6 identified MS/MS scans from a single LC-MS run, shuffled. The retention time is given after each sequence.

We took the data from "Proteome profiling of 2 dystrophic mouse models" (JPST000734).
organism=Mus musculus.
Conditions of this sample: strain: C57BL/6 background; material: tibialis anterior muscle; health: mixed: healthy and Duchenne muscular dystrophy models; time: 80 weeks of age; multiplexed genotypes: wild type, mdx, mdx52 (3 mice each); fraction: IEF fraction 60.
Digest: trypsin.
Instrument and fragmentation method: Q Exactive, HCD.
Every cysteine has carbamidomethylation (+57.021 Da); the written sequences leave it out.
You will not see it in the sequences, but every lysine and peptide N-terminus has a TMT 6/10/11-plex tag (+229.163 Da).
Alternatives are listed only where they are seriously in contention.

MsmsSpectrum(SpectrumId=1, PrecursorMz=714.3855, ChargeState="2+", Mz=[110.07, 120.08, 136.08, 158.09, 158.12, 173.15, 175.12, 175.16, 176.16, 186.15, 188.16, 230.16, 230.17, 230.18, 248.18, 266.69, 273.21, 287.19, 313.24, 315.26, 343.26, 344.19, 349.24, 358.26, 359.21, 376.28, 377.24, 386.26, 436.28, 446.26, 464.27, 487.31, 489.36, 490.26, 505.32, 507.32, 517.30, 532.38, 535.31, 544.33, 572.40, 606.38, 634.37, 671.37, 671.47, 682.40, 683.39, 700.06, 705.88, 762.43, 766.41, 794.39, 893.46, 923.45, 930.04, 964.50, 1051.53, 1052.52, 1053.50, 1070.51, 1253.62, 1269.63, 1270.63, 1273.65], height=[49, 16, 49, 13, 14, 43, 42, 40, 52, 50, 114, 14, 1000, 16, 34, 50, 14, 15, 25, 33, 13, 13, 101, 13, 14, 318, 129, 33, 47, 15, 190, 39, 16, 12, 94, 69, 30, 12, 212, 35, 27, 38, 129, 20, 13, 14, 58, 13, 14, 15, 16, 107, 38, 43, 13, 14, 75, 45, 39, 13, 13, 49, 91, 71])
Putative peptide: FSAVCEEK, very high
Marked peaks: y1 376.28; y2 505.32; y5 893.46; y6 964.50; y7 1051.53; b1 377.24; b2 464.27; b3 535.31; b4 634.37; b6 923.45; y1-H2O 358.26; y2-H2O 487.31; b2-H2O 446.26; b3-H2O 517.30; a1 349.24; a2 436.28; a3 507.32; a4 606.38; p-NH3++ 705.88; Imm-F 120.08; tag ion 230.17
RT: 34.6 min

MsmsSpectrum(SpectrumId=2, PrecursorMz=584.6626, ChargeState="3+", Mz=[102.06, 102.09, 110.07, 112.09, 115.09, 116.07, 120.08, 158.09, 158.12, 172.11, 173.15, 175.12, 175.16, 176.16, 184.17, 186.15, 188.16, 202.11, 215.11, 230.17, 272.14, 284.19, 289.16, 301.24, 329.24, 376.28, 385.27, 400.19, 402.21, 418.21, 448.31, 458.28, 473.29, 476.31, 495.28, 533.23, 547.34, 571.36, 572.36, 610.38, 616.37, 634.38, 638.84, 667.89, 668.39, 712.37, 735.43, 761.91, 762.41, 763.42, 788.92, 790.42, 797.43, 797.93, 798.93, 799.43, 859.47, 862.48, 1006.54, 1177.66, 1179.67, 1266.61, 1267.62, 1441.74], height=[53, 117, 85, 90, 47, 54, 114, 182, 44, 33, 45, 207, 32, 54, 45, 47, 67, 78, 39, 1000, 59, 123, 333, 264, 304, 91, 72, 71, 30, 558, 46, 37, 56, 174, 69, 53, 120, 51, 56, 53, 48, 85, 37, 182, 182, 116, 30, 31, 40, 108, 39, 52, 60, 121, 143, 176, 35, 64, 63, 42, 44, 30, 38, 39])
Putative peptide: VFASEVKDEGGR, very high
Marked peaks: y1 175.12; y3 289.16; y4 418.21; y5 533.23; y7++ 495.28; y10++ 638.84; y11++ 712.37; b1 329.24; b2 476.31; b3 547.34; b4 634.38; b5 763.42; b6 862.48; b7++ 610.38; b8++ 667.89; y1-NH3 158.09; y2-NH3 215.11; y3-NH3 272.14; y4-H2O 400.19; b4-H2O 616.37; a1 301.24; a2 448.31; a5 735.43; int. KD 473.29; int. VKD 572.36; Imm-E 102.06; Imm-R-NH3 112.09; Imm-F 120.08; tag ion 230.17; b8++ isotope 668.39
RT: 31.4 min

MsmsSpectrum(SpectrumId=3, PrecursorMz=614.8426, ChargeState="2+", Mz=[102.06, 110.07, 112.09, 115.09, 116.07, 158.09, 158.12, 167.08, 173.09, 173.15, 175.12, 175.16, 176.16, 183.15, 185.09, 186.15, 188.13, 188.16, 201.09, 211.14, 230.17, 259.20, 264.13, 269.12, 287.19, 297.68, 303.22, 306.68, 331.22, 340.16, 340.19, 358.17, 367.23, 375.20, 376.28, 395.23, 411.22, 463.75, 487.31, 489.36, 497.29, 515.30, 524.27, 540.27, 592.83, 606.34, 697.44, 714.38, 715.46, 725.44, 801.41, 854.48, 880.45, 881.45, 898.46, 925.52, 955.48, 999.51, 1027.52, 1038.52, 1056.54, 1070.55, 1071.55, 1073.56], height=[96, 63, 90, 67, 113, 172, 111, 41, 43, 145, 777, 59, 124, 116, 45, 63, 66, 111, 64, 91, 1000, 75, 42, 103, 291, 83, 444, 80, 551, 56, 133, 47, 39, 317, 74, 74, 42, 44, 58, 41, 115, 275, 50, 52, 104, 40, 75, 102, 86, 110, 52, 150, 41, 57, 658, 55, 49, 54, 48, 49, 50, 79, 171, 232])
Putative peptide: TPSPIEAER, very high
Marked peaks: y1 175.12; y3 375.20; y6 714.38; y7 801.41; y8 898.46; b1 331.22; b3 515.30; b5 725.44; b6 854.48; b7 925.52; y1-NH3 158.09; y3-NH3 358.17; y8-H2O 880.45; b3-H2O 497.29; a1 303.22; a3 487.31; a5 697.44; int. PS-H2O 167.08; int. EA-CO 173.09; int. PI-CO 183.15; int. PS 185.09; int. EA 201.09; int. PI 211.14; int. PIE 340.19; int. PSPI 395.23; int. PIEA 411.22; int. PSPIE 524.27; int. PIEAE 540.27; Imm-E 102.06; Imm-R-NH3 112.09; tag ion 230.17
RT: 25.7 min

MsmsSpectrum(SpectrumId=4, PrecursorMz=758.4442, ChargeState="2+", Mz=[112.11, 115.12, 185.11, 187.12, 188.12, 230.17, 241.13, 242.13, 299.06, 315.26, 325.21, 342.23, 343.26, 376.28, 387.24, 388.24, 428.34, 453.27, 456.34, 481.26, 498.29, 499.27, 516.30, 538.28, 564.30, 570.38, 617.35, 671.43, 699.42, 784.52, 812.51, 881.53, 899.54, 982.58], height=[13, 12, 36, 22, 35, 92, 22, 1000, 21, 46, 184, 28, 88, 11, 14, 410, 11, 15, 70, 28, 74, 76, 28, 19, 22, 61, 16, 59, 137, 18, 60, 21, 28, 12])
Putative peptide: LINDLTTQRGR, very high
Marked peaks: y3 388.24; y4 516.30; y5 617.35; b1 343.26; b2 456.34; b3 570.38; b6 899.54; y4-H2O 498.29; y4-NH3 499.27; b6-H2O 881.53; b7-H2O 982.58; a1 315.26; a2 428.34; tag ion 230.17
RT: 57.7 min

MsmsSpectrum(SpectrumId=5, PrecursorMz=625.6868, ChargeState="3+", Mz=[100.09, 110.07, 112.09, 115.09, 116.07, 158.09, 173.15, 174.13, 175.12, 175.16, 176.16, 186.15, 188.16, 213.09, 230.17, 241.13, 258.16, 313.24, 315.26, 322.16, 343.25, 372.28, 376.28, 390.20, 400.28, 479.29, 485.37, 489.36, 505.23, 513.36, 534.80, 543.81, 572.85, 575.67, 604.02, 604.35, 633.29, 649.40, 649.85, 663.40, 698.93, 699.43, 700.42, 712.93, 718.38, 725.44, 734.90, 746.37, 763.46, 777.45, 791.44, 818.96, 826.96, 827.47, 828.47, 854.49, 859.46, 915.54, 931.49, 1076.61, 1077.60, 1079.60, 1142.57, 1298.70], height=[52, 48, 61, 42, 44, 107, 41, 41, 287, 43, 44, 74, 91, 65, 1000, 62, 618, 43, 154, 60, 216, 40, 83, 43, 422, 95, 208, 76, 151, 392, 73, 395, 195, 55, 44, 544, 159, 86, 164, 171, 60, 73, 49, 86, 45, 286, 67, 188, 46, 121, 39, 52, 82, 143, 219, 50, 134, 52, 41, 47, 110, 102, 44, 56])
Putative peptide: LGLPDENKVEM[Oxidation]R, very high
Marked peaks: y1 175.12; y2 322.16; b1 343.25; b2 400.28; b3 513.36; b5 725.44; b6 854.49; b8++ 663.40; b9++ 712.93; b10++ 777.45; y1-NH3 158.09; y2-CH4SO 258.16; y9-CH4SO 1298.70; a1 315.26; a2 372.28; a3 485.37; p-CH4SO+++ 604.35; int. ENKV 700.42; Imm-R-NH3 112.09; tag ion 230.17
RT: 36.5 min

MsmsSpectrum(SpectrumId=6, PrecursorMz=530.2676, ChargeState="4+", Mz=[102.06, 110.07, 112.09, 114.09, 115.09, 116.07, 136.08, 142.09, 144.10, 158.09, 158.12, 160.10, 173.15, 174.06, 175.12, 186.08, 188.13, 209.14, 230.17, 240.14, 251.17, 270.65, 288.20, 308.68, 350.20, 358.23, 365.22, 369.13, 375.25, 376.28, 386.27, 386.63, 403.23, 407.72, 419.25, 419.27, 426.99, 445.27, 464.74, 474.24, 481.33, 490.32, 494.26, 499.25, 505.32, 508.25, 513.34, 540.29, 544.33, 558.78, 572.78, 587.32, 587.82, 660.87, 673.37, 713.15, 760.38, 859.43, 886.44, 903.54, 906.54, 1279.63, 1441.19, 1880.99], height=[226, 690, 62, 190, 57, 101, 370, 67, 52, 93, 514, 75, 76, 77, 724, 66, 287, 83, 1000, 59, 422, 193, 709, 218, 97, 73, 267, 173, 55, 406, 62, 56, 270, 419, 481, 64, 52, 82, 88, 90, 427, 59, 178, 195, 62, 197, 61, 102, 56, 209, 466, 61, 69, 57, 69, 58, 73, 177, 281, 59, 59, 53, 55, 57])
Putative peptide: RPTDDGGSEITGYHVER, very high
Marked peaks: y1 175.12; y3 403.23; y4 540.29; y4++ 270.65; y6 760.38; b1 386.27; b4++ 350.20; b5++ 407.72; b7++ 464.74; b8++ 508.25; b9++ 572.78; y1-NH3 158.09; b8-H2O++ 499.25; Imm-E 102.06; Imm-H 110.07; Imm-R-NH3 112.09; Imm-Y 136.08; tag ion 230.17
RT: 27.8 min